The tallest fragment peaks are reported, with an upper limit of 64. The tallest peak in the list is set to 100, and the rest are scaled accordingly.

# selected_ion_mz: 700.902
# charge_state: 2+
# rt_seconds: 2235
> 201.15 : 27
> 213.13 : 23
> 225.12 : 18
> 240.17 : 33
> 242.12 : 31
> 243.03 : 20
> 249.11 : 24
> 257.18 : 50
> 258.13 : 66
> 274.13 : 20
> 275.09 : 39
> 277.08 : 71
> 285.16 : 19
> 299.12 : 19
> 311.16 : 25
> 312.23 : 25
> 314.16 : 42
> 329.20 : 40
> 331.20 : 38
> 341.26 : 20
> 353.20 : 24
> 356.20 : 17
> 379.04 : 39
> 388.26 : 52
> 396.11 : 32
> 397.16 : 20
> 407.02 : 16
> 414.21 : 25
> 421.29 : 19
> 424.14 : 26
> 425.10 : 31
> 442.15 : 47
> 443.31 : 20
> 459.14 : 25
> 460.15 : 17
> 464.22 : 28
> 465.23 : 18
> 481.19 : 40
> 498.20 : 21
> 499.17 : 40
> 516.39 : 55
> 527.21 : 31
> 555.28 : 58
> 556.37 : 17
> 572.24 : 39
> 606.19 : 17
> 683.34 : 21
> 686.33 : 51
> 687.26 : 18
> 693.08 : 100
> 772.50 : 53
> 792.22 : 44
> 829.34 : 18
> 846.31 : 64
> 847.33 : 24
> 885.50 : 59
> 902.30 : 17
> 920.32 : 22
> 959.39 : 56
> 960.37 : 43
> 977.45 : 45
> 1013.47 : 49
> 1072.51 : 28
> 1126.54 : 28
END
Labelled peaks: y2 +QK at 275.09, y3 +L at 388.26, y4 +Q at 516.39, y6 +GI at 686.33, y7 +C[+57.0215] at 846.31, y8 +L at 959.39, y9 +L at 1072.51, b3 +KAE at 329.20, b4 +L at 442.15, b5 +L at 555.28, b7 +C[+57.0215]G at 772.50, b8 +I at 885.50, b9 +Q at 1013.47, b10 +L at 1126.54, y2-18 at 257.18, y4-18 at 498.20, y7-17 at 829.34, b3-18 at 311.16, b3-17 at 312.23, b4-18 at 424.14, b4-17 at 425.10, a4 at 414.21, b5 iso1 at 556.37, y6 iso1 at 687.26, y7 iso1 at 847.33, y8 iso1 at 960.37
Possible identities: {"KAELLC[+57.0215]GIQLQK": "99%"}
Modifications: carbamidomethylation on C6
Calculated mass: 1399.7857 Da
Bond coverage: 8 of 11
Source protein: UPF0637 protein YktB (yktB, Q45498)
Protein positions: 166-177
Taxon: Bacillus subtilis

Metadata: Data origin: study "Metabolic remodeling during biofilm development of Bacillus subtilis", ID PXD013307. Source organism: Bacillus subtilis subsp. subtilis NCIB 3610 = ATCC 6051 = DSM 10. Conditions of this sample: strain: NCIB 3610; material: pellicle biofilm cells; time: 32 h. The protease used was trypsin. Fragmentation mode: HCD. Expect fragment mass errors of up to 0.5 m/z.